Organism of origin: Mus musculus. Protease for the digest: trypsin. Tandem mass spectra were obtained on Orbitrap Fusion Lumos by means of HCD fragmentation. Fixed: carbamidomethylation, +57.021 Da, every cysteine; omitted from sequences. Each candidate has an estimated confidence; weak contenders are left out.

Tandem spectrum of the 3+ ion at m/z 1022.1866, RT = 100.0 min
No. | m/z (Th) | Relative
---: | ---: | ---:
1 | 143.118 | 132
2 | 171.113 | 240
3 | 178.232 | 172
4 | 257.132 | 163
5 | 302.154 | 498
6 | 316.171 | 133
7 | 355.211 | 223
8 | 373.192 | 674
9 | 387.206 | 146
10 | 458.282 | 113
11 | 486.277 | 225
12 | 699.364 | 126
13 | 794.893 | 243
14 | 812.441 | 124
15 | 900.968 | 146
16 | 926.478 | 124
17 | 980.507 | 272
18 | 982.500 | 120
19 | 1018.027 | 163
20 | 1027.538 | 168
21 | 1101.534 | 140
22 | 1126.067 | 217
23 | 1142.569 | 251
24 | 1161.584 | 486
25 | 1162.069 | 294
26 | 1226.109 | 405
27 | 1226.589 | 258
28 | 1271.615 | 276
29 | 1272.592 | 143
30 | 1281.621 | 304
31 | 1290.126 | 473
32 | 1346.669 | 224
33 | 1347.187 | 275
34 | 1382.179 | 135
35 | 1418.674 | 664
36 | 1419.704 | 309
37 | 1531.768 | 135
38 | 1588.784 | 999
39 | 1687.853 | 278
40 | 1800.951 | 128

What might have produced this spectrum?
AVMALQEASEAYLVGLFEDTNLCAIHAK (prob. 0.90)

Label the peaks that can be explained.
143.118 -> a2 | 171.113 -> b2 | 302.154 -> b3 | 316.171 -> internal MAL | 355.211 -> y3 | 373.192 -> b4 | 458.282 -> a5 | 486.277 -> b5 | 699.364 -> y6 | 794.893 -> y14 2+ | 812.441 -> y7 | 900.968 -> y16 2+ | 926.478 -> y8 | 982.500 -> y17 2+ | 1018.027 -> y18 2+ | 1027.538 -> y9 | 1101.534 -> b11 | 1126.067 -> y20 2+ | 1142.569 -> y10 | 1161.584 -> y21 2+ | 1226.109 -> y22 2+ | 1271.615 -> y11 | 1281.621 -> y23-NH3 2+ | 1290.126 -> y23 2+ | 1346.669 -> y24 2+ | 1382.179 -> y25 2+ | 1418.674 -> y12 | 1531.768 -> y13 | 1588.784 -> y14 | 1687.853 -> y15 | 1800.951 -> y16

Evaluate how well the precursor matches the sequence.
A theoretical m/z of 1022.1755 puts the error at +10.9 ppm.

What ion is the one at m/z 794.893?
The ion y14 2+ accounts for m/z 794.893: the last 14 residues (GLFEDTNLCAIHAK), charge 2+.

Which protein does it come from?
Histone H3.2 (H3c2, P84228), residues 89 to 116 (other genes whose proteins hold it: 2).

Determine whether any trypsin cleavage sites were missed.
No.